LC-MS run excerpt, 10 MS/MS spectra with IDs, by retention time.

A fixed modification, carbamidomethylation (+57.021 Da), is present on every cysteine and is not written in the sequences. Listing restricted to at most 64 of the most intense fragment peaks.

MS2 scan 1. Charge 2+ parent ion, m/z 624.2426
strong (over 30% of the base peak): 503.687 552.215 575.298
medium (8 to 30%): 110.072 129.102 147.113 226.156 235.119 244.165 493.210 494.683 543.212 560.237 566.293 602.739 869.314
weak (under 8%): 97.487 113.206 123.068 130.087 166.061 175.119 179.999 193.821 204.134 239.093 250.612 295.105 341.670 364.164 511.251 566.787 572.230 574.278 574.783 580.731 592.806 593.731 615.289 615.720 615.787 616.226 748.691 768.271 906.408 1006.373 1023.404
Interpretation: [Carbamyl]-TPHTCDECGK - 0.99
Chemical formula: C47H74N16O20S2
Precursor error: -0.0 ppm
Ion assignments: 147.113 -> y1, 204.134 -> y2, 364.164 -> y3, 493.210 -> y4, 768.271 -> y6, 869.314 -> y7, 1006.373 -> y8, 503.687 -> y8^2, 552.215 -> y9^2, 129.102 -> y1-H2O, 130.087 -> y1-NH3, 494.683 -> y8-H2O^2, 543.212 -> y9-H2O^2, 235.119 -> int. PH, 110.072 -> immonium H

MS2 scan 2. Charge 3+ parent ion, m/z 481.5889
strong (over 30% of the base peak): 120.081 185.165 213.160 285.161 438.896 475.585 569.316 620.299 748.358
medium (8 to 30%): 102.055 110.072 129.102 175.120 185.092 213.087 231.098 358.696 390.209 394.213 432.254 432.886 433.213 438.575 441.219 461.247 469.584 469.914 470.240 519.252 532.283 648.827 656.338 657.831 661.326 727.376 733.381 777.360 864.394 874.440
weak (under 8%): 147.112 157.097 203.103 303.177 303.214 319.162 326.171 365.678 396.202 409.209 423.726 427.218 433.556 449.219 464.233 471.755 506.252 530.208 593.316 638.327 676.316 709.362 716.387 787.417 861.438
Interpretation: EQRLEAFHERK - 0.99
Chemical formula: C62H99N21O19
Precursor error: +1.6 ppm
Ion assignments: 147.112 -> y1, 303.214 -> y2, 432.254 -> y3, 569.316 -> y4, 285.161 -> y4^2, 716.387 -> y5, 358.696 -> y5^2, 787.417 -> y6, 394.213 -> y6^2, 438.575 -> y10^3, 656.338 -> b5, 727.376 -> b6, 874.440 -> b7, 506.252 -> b8^2, 648.827 -> b10^2, 129.102 -> y1-H2O, 396.202 -> b3-H2O, 638.327 -> b5-H2O, 709.362 -> b6-H2O, 102.055 -> a1, 475.585 -> parent-H2O^3, 110.072 -> immonium H, 120.081 -> immonium F

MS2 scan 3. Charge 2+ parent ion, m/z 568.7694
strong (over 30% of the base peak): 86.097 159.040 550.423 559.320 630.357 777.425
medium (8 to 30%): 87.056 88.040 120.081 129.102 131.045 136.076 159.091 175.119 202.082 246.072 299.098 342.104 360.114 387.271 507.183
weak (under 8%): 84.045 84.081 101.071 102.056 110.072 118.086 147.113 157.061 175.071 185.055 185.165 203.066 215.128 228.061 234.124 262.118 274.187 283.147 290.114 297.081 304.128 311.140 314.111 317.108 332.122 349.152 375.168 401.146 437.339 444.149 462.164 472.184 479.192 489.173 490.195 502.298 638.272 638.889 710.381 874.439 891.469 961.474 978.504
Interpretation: [Carbamyl]-DSNFAGDLVR - 0.99
Chemical formula: C47H73N15O18
Precursor error: -1.4 ppm
Ion assignments: 175.119 -> y1, 274.187 -> y2, 387.271 -> y3, 502.298 -> y4, 559.320 -> y5, 630.357 -> y6, 777.425 -> y7, 891.469 -> y8, 978.504 -> y9, 159.040 -> b1, 246.072 -> b2, 360.114 -> b3, 507.183 -> b4, 874.439 -> y8-NH3, 961.474 -> y9-NH3, 228.061 -> b2-H2O, 342.104 -> b3-H2O, 489.173 -> b4-H2O, 131.045 -> a1, 332.122 -> a3, 479.192 -> a4, 202.082 -> int. SN, 234.124 -> int. NF-CO, 262.118 -> int. NF, 349.152 -> int. SNF, 86.097 -> immonium L/I, 87.056 -> immonium N, 88.040 -> immonium D, 120.081 -> immonium F

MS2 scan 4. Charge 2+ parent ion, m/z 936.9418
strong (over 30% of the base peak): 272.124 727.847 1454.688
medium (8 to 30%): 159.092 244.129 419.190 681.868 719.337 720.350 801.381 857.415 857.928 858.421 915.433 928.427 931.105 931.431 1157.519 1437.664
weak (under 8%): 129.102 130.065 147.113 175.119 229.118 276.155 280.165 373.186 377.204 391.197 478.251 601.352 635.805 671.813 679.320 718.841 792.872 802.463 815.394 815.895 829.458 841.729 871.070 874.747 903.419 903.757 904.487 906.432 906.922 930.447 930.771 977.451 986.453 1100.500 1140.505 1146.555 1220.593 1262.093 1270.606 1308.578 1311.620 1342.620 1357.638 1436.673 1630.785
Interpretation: [Carbamyl]-DLFPSLGNEHNQTTEK - 0.99
Chemical formula: C79H121N23O30
Precursor error: +2.2 ppm
Ion assignments: 147.113 -> y1, 276.155 -> y2, 377.204 -> y3, 478.251 -> y4, 720.350 -> y6, 857.415 -> y7, 986.453 -> y8, 1100.500 -> y9, 1157.519 -> y10, 1270.606 -> y11, 635.805 -> y11^2, 1357.638 -> y12, 679.320 -> y12^2, 1454.688 -> y13, 727.847 -> y13^2, 801.381 -> y14^2, 857.928 -> y15^2, 272.124 -> b2, 419.190 -> b3, 129.102 -> y1-H2O, 1436.673 -> y13-H2O, 1437.664 -> y13-NH3, 718.841 -> y13-H2O^2, 719.337 -> y13-NH3^2, 792.872 -> y14-NH3^2, 244.129 -> a2, 391.197 -> a3, 928.427 -> parent-NH3^2

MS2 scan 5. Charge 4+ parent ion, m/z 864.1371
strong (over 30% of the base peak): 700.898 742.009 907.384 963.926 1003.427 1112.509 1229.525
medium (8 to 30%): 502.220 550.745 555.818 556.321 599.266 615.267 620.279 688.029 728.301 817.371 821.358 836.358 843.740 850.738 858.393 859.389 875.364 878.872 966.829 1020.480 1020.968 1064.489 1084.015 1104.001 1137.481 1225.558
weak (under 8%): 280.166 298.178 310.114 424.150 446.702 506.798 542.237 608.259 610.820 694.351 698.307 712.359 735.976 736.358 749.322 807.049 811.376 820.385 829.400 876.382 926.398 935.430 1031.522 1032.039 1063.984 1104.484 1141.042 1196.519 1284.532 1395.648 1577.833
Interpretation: GEFHQEFQPEPSLLGDSTNSGEERDQFTDR with an M+1 precursor - 0.90
Chemical formula: C146H214N42O56
Ion assignments: 821.358 -> y14^2, 878.872 -> y15^2, 907.384 -> y16^2, 963.926 -> y17^2, 1063.984 -> y19^2, 1112.509 -> y20^2, 742.009 -> y20^3, 1225.558 -> y22^2, 817.371 -> y22^3, 728.301 -> b6, 875.364 -> b7, 1003.427 -> b8, 502.220 -> b8^2, 550.745 -> b9^2, 1229.525 -> b10, 615.267 -> b10^2, 820.385 -> b14^2, 1104.001 -> y20-NH3^2, 542.237 -> b9-NH3^2, 698.307 -> b12-H2O^2, 859.389 -> parent-H2O^4, 280.166 -> int. PSL-H2O, 298.178 -> int. PSL, 1064.489 -> y19^2 13C

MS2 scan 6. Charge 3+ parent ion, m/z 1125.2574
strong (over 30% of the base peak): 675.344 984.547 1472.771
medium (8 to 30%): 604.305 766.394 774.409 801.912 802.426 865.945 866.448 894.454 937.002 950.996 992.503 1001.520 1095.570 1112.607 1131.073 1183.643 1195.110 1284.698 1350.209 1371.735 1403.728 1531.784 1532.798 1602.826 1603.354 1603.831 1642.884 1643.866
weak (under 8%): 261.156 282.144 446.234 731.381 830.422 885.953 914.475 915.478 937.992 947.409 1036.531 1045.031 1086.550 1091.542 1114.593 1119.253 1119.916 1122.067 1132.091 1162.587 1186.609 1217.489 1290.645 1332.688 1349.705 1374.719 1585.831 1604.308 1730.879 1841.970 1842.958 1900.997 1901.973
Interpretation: APPSSSVTGAHVAQIQAQGITSTAQPLVAGTANGGK with an M+1 precursor - 0.90
Chemical formula: C143H238N44O50
Ion assignments: 261.156 -> y3, 446.234 -> y5, 604.305 -> y7, 675.344 -> y8, 774.409 -> y9, 984.547 -> y11, 1112.607 -> y12, 1183.643 -> y13, 1284.698 -> y14, 1371.735 -> y15, 1472.771 -> y16, 1642.884 -> y18, 1841.970 -> y20, 1091.542 -> b12, 1162.587 -> b13, 1290.645 -> b14, 1403.728 -> b15, 1531.784 -> b16, 766.394 -> b16^2, 1602.826 -> b17, 801.912 -> b17^2, 1730.879 -> b18, 865.945 -> b18^2, 894.454 -> b19^2, 1900.997 -> b20, 950.996 -> b20^2, 1001.520 -> b21^2, 1045.031 -> b22^2, 1095.570 -> b23^2, 1131.073 -> b24^2, 1195.110 -> b25^2, 1349.705 -> b28^2, 992.503 -> b21-H2O^2, 1036.531 -> b22-NH3^2, 1086.550 -> b23-H2O^2, 1122.067 -> b24-H2O^2, 1186.609 -> b25-NH3^2, 1119.253 -> parent-NH3^3, 282.144 -> int. PPS, 866.448 -> b18^2 13C, 1350.209 -> b28^2 13C, 1532.798 -> b16 13C, 1603.831 -> b17 13C, 1842.958 -> y20 13C

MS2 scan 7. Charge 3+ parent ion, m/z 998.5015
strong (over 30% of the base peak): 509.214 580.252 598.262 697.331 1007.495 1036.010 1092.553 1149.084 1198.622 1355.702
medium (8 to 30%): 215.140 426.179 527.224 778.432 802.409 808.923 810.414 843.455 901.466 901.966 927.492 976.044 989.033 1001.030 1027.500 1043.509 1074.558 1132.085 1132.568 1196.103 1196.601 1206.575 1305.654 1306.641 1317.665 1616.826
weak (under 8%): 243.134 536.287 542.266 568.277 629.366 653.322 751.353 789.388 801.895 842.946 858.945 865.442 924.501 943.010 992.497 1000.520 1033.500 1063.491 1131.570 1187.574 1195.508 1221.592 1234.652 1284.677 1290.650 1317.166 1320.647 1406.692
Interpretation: [Gln->pyro-Glu]-QWQTAVIIGPDGQPLTVYPCHICTKK - 0.99
Chemical formula: C135H209N35O38S2
Precursor error: -3.8 ppm
Ion assignments: 536.287 -> y4, 1043.509 -> y8, 1206.575 -> y9, 1305.654 -> y10, 653.322 -> y10^2, 1406.692 -> y11, 1616.826 -> y13, 808.923 -> y13^2, 901.466 -> y15^2, 1007.495 -> y17^2, 1036.010 -> y18^2, 1092.553 -> y19^2, 1149.084 -> y20^2, 1198.622 -> y21^2, 1284.677 -> y23^2, 426.179 -> b3, 527.224 -> b4, 598.262 -> b5, 697.331 -> b6, 810.414 -> b7, 1027.500 -> y18-NH3^2, 509.214 -> b4-H2O, 580.252 -> b5-H2O, 992.497 -> parent-H2O^3, 215.140 -> int. LT, 901.966 -> y15^2 13C

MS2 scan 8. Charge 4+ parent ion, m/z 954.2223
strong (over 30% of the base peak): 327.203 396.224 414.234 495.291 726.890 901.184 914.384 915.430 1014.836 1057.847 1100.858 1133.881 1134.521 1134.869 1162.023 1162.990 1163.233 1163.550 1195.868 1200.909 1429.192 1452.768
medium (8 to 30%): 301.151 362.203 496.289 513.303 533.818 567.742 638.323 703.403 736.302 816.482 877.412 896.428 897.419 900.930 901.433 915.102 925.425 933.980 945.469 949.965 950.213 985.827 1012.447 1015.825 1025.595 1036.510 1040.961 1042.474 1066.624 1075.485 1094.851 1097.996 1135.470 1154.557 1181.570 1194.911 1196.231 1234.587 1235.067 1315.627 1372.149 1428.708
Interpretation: VINSVEESVLLYCHSSEGNKDPSSDLHLLLDQSK with an M+1 precursor - 0.90
Chemical formula: C163H262N44O59S
Ion assignments: 362.203 -> y3, 703.403 -> y6, 816.482 -> y7, 1066.624 -> y9, 533.818 -> y9^2, 1452.768 -> y13, 726.890 -> y13^2, 933.980 -> y17^2, 1315.627 -> y23^2, 877.412 -> y23^3, 1372.149 -> y24^2, 915.102 -> y24^3, 1428.708 -> y25^2, 985.827 -> y26^3, 1014.836 -> y27^3, 1057.847 -> y28^3, 1100.858 -> y29^3, 1133.881 -> y30^3, 1200.909 -> y32^3, 327.203 -> b3, 414.234 -> b4, 513.303 -> b5, 396.224 -> b4-H2O, 495.291 -> b5-H2O, 900.930 -> b16-NH3^2, 301.151 -> int. NSV, 901.433 -> b16-NH3^2 13C, 915.430 -> y24^3 13C

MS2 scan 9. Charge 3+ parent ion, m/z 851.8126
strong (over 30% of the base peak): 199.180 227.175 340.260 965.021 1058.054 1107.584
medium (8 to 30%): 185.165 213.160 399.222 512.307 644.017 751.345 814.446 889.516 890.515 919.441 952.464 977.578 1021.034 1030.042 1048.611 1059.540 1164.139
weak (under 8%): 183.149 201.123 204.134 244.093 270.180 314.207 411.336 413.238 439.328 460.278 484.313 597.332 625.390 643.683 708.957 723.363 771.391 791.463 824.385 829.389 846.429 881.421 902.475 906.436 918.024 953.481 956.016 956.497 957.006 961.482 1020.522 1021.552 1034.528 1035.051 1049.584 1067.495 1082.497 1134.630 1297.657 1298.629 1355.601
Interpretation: ILIVGEPGFGQGSHLAPAVIHALEK - 0.90
Chemical formula: C118H189N31O32
Precursor error: +1.8 ppm
Ion assignments: 460.278 -> y4, 597.332 -> y5, 977.578 -> y9, 1048.611 -> y10, 814.446 -> y16^2, 965.021 -> y19^2, 1058.054 -> y21^2, 1107.584 -> y22^2, 1164.139 -> y23^2, 227.175 -> b2, 340.260 -> b3, 439.328 -> b4, 625.390 -> b6, 956.016 -> y19-H2O^2, 956.497 -> y19-NH3^2, 1021.034 -> y20-NH3^2, 199.180 -> a2, 411.336 -> a4, 185.165 -> int. IV-CO, 213.160 -> int. IV, 270.180 -> int. IVG, 399.222 -> int. IVGE, 957.006 -> y19-NH3^2 13C

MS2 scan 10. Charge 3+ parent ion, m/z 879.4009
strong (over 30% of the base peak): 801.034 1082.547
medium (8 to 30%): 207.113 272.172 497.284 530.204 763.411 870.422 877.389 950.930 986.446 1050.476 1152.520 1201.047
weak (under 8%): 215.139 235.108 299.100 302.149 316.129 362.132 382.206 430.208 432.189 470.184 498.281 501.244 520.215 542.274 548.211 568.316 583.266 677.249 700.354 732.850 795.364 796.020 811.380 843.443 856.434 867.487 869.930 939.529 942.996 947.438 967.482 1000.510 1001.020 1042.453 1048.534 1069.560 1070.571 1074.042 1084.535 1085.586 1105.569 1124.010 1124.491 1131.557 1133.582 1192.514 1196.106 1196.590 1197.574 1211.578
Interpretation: SFPGFQAFCETQGDRLLQCMSR with an M+1 precursor - 0.90
Chemical formula: C112H171N33O35S3
Ion assignments: 732.850 -> y12^2, 877.389 -> y14^2, 950.930 -> y15^2, 986.446 -> y16^2, 1050.476 -> y17^2, 1124.010 -> y18^2, 1152.520 -> y19^2, 1201.047 -> y20^2, 801.034 -> y20^3, 235.108 -> b2, 1042.453 -> b9, 207.113 -> a2, 302.149 -> int. FPG, 430.208 -> int. PGFQ, 501.244 -> int. PGFQA

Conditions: The sample originates from Homo sapiens. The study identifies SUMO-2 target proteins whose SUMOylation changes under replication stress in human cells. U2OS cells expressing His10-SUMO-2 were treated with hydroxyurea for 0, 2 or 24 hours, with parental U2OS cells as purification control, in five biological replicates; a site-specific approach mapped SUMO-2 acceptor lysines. The digesting enzyme was trypsin. Fragmentation type: HCD.